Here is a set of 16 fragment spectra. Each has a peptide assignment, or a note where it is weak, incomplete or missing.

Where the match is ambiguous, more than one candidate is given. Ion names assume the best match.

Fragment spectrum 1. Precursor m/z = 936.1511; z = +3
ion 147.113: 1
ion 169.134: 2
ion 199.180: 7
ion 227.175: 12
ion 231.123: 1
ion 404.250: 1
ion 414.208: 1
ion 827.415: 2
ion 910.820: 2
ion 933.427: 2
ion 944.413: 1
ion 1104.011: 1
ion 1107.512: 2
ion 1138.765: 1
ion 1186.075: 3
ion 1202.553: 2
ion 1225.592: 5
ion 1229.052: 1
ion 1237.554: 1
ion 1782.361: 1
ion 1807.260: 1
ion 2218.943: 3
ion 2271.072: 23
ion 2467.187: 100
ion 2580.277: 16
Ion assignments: y1 +K at 147.11; y4 +GSI at 404.25; y20++ at 1107.51; y21 +G at 2271.07; y23 +PV at 2467.19; y24 +L at 2580.28; b2 +LI at 227.18; y23-NH3++ at 1225.59; a2 at 199.18
Possible peptides:
  LILPVGPAGGNQMLEQYDKLQDGSIK with a sodium ion in place of a proton (+21.982 Da) (unlocalised) [0.40]

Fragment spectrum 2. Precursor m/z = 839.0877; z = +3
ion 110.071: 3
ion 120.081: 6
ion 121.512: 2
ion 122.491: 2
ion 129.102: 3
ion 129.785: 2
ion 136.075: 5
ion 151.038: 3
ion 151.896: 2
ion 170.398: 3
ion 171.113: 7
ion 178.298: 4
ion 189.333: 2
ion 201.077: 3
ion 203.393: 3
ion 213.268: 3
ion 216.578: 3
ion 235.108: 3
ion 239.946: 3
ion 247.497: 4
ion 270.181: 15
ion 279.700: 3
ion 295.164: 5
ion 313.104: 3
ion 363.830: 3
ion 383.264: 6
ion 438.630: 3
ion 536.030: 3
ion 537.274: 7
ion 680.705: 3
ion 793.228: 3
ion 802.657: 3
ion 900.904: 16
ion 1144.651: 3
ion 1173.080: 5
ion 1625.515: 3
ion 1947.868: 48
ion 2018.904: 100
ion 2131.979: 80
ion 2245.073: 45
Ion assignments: none
Possible peptides: not identified

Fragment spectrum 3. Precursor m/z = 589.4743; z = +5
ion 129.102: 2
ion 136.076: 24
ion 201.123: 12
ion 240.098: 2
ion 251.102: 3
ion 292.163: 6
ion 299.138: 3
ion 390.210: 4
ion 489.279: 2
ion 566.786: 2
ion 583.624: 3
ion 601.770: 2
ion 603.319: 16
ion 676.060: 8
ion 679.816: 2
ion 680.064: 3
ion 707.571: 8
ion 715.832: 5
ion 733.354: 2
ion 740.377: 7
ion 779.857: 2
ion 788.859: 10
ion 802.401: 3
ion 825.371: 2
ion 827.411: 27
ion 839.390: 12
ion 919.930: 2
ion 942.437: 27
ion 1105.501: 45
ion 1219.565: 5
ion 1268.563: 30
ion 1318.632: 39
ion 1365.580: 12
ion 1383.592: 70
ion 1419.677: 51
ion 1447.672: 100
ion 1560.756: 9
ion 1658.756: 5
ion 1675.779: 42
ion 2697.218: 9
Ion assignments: y3 +NTR at 390.21; y4 +V at 489.28; y5 +N at 603.32; y6 +H at 740.38; y7 +S at 827.41; y8 +D at 942.44; y9 +Y at 1105.50; y10 +Y at 1268.56; y11 +D at 1383.59; b12 at 1318.63; b13 +E at 1447.67; b14 +L at 1560.76; b15 +D at 1675.78; y11-H2O at 1365.58; b15-NH3 at 1658.76; a13 at 1419.68; Y immonium at 136.08
Possible peptides:
  VEQIAAIAQELNELDYYDSHNVNTR + a calcium ion in place of two protons (+37.947 Da) (site open) [0.40]

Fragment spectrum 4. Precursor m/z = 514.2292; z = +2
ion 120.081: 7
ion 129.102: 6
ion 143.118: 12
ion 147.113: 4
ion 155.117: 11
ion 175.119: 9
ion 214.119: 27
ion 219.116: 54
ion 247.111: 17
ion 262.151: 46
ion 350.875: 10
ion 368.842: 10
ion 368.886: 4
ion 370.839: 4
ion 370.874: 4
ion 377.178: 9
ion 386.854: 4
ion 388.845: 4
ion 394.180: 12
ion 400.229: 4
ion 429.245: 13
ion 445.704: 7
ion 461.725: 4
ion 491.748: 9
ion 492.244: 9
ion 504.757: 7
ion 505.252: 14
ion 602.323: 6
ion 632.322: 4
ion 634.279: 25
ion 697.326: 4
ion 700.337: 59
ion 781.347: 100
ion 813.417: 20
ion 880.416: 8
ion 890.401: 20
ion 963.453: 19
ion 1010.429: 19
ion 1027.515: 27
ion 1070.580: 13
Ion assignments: y1 +R at 175.12; y2 +S at 262.15; y3 +N(deam) at 377.18; y5 +QE at 634.28; y6 +F at 781.35; y7 +V at 880.42; b2 +M(ox)V at 247.11; b3 +F at 394.18; a2 at 219.12; F immonium at 120.08
Possible peptides:
  M(ox)VFQEN(deam)SR [0.99]
Formula: C42H66N12O16S
Bonds covered: 6 of 7
Residues the ladder does not order: Q4-E5

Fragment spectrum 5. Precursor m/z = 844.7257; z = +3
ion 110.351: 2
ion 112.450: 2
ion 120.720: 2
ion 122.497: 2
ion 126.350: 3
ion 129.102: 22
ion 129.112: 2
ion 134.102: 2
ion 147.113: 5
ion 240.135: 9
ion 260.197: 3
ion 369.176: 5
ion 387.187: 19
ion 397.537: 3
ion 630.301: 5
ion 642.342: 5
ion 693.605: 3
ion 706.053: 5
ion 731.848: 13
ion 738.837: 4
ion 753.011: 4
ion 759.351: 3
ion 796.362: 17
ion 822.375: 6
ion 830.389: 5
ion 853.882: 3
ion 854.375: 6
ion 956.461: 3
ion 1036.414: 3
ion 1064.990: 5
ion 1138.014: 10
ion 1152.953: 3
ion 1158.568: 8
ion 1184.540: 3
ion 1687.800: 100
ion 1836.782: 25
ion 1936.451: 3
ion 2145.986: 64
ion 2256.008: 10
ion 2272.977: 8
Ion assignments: y1 +K at 147.11; y2 +L at 260.20; y13++ at 738.84; y17 at 1836.78; y20 +PIV at 2145.99; y21++ +E at 1138.01; b3 +EKE at 387.19; b21 at 2272.98; y1-H2O at 129.10; y20-NH3++ at 1064.99; b2-H2O at 240.14; b3-H2O at 369.18; b19-NH3++ at 1036.41; b22-H2O++ at 1184.54
Possible peptides:
  EKEPIVGSTDYGKDEDSAEALLK and a calcium ion in place of two protons (+37.947 Da), position not fixed by the fragments [0.40]

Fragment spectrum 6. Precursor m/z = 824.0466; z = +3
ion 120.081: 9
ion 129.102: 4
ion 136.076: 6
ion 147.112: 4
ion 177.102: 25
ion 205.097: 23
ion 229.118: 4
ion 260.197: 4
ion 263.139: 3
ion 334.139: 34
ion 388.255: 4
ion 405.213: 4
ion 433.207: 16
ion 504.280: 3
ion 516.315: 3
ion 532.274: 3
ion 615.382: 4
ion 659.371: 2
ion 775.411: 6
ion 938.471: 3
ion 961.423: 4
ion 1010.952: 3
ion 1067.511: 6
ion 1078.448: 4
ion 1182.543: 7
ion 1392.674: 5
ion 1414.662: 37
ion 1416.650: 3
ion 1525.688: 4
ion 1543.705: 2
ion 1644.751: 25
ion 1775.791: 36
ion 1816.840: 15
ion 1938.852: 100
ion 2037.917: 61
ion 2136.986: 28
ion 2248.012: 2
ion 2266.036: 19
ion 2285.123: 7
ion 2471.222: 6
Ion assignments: y1 +K at 147.11; y2 +L at 260.20; y3 +Q at 388.26; y4 +Q at 516.32; y5 +V at 615.38; y6 +C(cam) at 775.41; y7 +Y at 938.47; y8 +E at 1067.51; y9 +D at 1182.54; y11 +PI at 1392.67; y12 +E(na) at 1543.71; y13 +T at 1644.75; y14 +M at 1775.79; y15 +Y at 1938.85; y16 +V at 2037.92; y17 +V at 2136.99; y18 +E at 2266.04; b2 +GF at 205.10; b3 +E at 334.14; b4 +V at 433.21; b5 +V at 532.27; b9 at 1078.45; y1-H2O at 129.10; y12-H2O at 1525.69; y15-NH3++ at 961.42; y16-NH3++ at 1010.95; y18-H2O at 2248.01; a2 at 177.10; a4 at 405.21; a5 at 504.28; internal EV at 229.12; internal VY at 263.14; F immonium at 120.08; Y immonium at 136.08
Possible peptides:
  GFEVVYMTEPIDEYC(cam)VQQLK + a sodium ion in place of a proton (+21.982 Da) (site open) [0.90]

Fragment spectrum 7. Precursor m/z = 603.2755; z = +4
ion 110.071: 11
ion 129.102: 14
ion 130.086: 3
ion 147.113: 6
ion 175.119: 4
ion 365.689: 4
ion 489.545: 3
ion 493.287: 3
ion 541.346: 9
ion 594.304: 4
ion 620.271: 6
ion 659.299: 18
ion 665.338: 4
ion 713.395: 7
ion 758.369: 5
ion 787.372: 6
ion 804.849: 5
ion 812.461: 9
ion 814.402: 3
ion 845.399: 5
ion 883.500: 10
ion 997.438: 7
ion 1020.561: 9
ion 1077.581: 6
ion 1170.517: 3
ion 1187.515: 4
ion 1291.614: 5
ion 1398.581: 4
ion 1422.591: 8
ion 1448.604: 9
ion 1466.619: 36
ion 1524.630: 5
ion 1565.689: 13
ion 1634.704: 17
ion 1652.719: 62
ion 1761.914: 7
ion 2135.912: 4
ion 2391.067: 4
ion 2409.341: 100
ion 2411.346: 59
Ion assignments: none
Possible peptides: unassigned

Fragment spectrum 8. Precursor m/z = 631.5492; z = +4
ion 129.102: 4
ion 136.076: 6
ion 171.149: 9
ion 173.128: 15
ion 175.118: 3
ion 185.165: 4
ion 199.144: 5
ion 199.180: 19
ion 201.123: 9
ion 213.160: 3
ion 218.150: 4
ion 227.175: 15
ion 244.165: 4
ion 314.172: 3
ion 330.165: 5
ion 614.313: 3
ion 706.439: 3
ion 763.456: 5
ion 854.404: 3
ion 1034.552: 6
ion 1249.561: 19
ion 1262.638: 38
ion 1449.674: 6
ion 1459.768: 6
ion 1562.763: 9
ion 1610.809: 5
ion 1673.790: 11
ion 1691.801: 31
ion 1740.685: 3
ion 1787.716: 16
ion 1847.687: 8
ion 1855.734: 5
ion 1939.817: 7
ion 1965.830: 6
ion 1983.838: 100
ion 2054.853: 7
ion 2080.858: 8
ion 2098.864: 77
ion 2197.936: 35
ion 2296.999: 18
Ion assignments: y2 +PK at 244.17; y15 at 1787.72; y17 +PV at 1983.84; y18 +D at 2098.86; y19 +V at 2197.94; y20 +V at 2297.00; b2 +IL at 227.18; y1-H2O at 129.10; y17-H2O at 1965.83; y18-H2O at 2080.86; a2 at 199.18; internal VV-CO at 171.15; internal VT-CO at 173.13; internal LV-CO at 185.17; internal VV at 199.14; internal VT at 201.12; internal LV at 213.16; internal VVD at 314.17; Y immonium at 136.08
Possible peptides:
  ILVVDPVTSEHELTC(cam)QAEGYPK with a calcium ion in place of two protons (+37.947 Da); the site is not settled [0.40]

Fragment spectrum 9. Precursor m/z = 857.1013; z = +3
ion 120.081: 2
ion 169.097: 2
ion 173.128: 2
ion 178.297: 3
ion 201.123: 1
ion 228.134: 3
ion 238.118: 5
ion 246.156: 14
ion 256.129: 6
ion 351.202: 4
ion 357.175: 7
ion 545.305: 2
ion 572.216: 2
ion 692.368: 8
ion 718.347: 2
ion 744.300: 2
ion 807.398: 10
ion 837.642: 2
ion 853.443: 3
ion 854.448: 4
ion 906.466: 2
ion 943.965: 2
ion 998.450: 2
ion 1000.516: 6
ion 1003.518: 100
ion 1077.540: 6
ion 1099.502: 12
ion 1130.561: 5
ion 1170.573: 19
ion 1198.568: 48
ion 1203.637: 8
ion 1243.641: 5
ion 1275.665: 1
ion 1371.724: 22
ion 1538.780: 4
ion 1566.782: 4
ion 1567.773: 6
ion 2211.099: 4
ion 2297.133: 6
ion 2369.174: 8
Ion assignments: none
Possible peptides: unassigned

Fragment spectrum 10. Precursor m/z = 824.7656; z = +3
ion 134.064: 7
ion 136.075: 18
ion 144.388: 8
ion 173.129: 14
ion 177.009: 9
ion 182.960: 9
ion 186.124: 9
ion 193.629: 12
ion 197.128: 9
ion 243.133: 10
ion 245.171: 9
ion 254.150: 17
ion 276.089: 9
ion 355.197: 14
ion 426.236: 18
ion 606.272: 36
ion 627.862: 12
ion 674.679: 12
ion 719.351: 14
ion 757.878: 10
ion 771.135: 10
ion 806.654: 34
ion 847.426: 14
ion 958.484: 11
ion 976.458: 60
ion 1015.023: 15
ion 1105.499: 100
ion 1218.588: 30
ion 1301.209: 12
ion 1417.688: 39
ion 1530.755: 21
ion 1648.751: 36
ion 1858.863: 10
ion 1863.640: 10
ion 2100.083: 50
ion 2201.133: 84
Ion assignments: y5 at 606.27; y6 +L at 719.35; y7 +Q at 847.43; y8 +E at 976.46; y9 +E at 1105.50; y10 +L at 1218.59; y12 +AQ at 1417.69; y13 +I at 1530.76; y16++ +EAK(cam) at 958.48; y17++ +L at 1015.02; y18 +A at 2100.08; y19 +T at 2201.13; b12++ at 627.86; b3-H2O at 254.15; b4-H2O at 355.20; b5-H2O at 426.24; internal LE at 243.13
Possible peptides:
  ASITALEAK(cam)IAQLEEQLDNETK [0.50]
  ASITALE(cam)AKIAQLEEQLDNETK [0.25]

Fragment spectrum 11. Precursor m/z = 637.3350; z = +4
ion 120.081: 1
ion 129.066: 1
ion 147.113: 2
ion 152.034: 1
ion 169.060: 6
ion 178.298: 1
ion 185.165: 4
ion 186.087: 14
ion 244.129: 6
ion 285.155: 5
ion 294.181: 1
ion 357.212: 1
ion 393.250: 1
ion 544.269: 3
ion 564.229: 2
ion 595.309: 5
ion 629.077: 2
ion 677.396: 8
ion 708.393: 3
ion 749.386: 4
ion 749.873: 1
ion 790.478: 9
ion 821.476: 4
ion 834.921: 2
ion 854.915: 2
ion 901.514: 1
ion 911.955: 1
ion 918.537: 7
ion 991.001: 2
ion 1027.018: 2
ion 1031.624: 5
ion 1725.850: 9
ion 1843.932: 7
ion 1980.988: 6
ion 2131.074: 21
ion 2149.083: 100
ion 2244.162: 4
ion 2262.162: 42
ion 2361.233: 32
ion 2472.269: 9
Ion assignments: y1 +K at 147.11; y5 at 595.31; y6 +I at 708.39; y7 +L at 821.48; y9++ +VE(ca) at 544.27; y16 at 1843.93; y17 +H at 1980.99; y17++ at 991.00; y19 +PA at 2149.08; y20 +L at 2262.16; y21 +V at 2361.23; b2 +GQ at 186.09; b3 +V at 285.16; b16 at 1725.85; y19-H2O at 2131.07; y22-NH3 at 2472.27; b2-NH3 at 169.06; b16-NH3++ at 854.92
Possible peptides:
  GQVLPAHTLLNTVDVELIYEGVK with a calcium ion in place of two protons (+37.947 Da) (unlocalised) [0.90]

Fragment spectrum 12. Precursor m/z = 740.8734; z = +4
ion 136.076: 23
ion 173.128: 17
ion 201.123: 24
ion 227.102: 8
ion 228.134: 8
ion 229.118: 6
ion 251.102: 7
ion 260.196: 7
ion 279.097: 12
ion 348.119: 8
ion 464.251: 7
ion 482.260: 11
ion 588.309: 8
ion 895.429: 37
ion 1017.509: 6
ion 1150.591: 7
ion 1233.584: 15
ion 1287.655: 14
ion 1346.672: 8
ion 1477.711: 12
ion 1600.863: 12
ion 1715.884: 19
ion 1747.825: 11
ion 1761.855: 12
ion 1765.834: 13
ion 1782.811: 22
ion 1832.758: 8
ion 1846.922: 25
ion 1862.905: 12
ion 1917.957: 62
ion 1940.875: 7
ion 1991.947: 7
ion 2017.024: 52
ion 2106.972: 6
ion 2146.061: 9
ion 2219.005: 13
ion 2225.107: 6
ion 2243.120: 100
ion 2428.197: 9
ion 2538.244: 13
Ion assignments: y9 at 1017.51; y11 +SE at 1233.58; y12 +I at 1346.67; y13 +M at 1477.71; y16 +GNL at 1761.86; y17 +T at 1862.91; y18 +E at 1991.95; y19 +D at 2106.97
Possible peptides:
  ANSGAIVKLDETGNLMISEGHFASETIR [0.90]
Formula: C126H206N36O44S
Bonds covered: 8 of 27
Residues the ladder does not order: A1-L9, G13-L15, S18-E19, G20-R28

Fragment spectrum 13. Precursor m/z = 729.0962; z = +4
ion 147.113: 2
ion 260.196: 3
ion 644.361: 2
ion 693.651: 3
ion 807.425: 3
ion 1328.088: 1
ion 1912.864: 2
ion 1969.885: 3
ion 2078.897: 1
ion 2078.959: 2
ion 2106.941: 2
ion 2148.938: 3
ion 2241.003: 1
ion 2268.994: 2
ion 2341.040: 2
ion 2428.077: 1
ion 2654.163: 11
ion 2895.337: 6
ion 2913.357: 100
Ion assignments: y1 +K at 147.11; y2 +I at 260.20; y6 at 644.36; y7 +Y at 807.43; b17 at 1912.86; b18 +G at 1969.89; b19 +H at 2106.94; b21 +YA at 2341.04; b22 +S at 2428.08; b24 +PE at 2654.16; a19 at 2078.96; prec at 2913.36
Possible peptides:
  AGTFQAFEQFGQQLLAHGHYASPEIK with a calcium ion in place of two protons (+37.947 Da) (unlocalised) [0.40]

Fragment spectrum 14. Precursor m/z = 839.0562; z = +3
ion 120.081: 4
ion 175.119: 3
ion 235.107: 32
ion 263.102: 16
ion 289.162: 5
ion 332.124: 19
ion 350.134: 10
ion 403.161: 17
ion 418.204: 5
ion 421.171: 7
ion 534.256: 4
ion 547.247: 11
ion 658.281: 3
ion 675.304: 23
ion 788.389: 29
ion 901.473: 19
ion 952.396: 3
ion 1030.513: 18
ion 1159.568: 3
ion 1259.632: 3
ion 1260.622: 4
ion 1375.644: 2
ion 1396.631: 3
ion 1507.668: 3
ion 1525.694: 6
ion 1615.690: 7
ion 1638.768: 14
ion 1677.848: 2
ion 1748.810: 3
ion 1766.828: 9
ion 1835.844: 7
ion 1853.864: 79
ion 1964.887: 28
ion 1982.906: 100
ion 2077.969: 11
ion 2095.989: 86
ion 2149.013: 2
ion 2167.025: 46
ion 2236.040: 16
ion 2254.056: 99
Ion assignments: y1 +R at 175.12; y2 +N at 289.16; y3 +E at 418.20; y4 +E at 547.25; y5 +Q at 675.30; y6 +L at 788.39; y7 +L at 901.47; y8 +E at 1030.51; y10 +TQ at 1259.63; b2 +DF at 263.10; b3 +S at 350.13; b4 +A at 421.17; b5 +L at 534.26; y5-NH3 at 658.28; y16-NH3 at 1964.89; y17-NH3 at 2077.97; y18-NH3 at 2149.01; y19-NH3 at 2236.04; b3-H2O at 332.12; b4-H2O at 403.16; a2 at 235.11; F immonium at 120.08
Possible peptides:
  DFSALESQLQDTQELLQEENR with a sodium ion in place of a proton (+21.982 Da); the site is not settled [0.90]

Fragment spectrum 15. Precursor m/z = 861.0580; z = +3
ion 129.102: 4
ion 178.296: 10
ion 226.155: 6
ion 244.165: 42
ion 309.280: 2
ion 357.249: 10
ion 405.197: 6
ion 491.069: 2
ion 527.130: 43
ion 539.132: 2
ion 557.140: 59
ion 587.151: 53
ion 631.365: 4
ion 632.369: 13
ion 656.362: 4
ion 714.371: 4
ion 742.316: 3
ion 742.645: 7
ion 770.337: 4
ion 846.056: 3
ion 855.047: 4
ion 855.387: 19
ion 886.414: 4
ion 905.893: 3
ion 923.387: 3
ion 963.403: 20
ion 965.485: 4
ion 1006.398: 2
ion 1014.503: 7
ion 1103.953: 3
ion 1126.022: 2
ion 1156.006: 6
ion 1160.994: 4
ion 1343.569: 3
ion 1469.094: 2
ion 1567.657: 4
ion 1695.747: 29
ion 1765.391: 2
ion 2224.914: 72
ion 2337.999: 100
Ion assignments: none
Possible peptides: unknown

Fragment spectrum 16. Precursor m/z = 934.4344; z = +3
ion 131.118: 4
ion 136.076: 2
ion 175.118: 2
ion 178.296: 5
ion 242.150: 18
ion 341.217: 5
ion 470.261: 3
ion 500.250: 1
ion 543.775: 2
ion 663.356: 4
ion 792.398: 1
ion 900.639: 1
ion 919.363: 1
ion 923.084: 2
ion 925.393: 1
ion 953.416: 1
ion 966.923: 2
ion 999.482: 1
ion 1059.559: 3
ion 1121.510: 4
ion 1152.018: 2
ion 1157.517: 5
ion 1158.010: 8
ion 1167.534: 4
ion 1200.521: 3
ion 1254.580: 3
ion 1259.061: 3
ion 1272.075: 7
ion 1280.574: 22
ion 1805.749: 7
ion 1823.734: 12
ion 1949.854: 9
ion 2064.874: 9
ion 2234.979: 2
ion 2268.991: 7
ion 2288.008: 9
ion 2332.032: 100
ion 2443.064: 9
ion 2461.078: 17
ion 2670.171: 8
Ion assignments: y1 +R at 175.12; y6 at 663.36; y7 +E at 792.40; y10 +PGI at 1059.56; y19 at 2064.87; y21 +AV at 2234.98; y22 +P at 2332.03; y23 +E at 2461.08; y24++ +V at 1280.57; b2 +LQ at 242.15; b3 +V at 341.22; b4 +E at 470.26; y22-H2O++ at 1157.52; y22-NH3++ at 1158.01; y23-H2O at 2443.06; y25-H2O at 2670.17; Y immonium at 136.08
Possible peptides:
  LQVEPAVDTSGVQC(cam)YGPGIEGQGVFR with a calcium ion in place of two protons (+37.947 Da); the site is not settled [0.40]

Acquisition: Sampled organism(s): Homo sapiens. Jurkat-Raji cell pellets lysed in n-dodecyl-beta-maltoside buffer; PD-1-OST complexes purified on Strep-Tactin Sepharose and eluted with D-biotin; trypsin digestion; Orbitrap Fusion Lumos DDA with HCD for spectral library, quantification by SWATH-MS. Cleaved with trypsin. The mass spectrometer used for acquisition was Orbitrap Fusion Lumos. The software merged each recognised isotope cluster into one peak at charge 1.